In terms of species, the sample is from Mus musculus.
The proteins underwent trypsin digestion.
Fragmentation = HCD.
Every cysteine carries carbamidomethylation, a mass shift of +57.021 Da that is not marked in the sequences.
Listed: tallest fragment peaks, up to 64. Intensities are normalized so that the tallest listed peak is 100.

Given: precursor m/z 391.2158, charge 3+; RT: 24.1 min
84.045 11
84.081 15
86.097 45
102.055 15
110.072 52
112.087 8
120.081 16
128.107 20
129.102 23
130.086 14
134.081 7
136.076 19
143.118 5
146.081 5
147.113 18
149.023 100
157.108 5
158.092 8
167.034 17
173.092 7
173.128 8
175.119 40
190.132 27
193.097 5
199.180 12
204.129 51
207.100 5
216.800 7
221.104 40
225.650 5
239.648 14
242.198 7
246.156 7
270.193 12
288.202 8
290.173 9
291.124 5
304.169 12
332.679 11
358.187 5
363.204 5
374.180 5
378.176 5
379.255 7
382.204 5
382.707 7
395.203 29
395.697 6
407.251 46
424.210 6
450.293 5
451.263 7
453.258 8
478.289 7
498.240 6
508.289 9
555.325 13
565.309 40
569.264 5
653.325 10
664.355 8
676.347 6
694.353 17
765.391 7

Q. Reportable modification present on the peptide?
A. No modification to report.

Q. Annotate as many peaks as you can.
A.
m/z 175.119: y1
m/z 395.203: y3
m/z 508.289: y4
m/z 565.309: y5
m/z 694.353: y6
m/z 765.391: y7
m/z 270.193: b2
m/z 407.251: b3
m/z 204.129: b3 2+
m/z 478.289: b4
m/z 239.648: b4 2+
m/z 304.169: b5 2+
m/z 664.355: b6
m/z 332.679: b6 2+
m/z 157.108: y1-H2O
m/z 158.092: y1-NH3
m/z 378.176: y3-NH3
m/z 676.347: y6-H2O
m/z 242.198: a2
m/z 379.255: a3
m/z 450.293: a4
m/z 84.045: imm. E-H2O
m/z 86.097: imm. L/I
m/z 102.055: imm. E
m/z 110.072: imm. H
m/z 112.087: imm. R-NH3
m/z 136.076: imm. Y

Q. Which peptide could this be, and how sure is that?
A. RIHAEGLGYR
Certainty: secure

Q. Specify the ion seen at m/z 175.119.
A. At m/z 175.119: y1, corresponding to the last residue (R), charge 1+.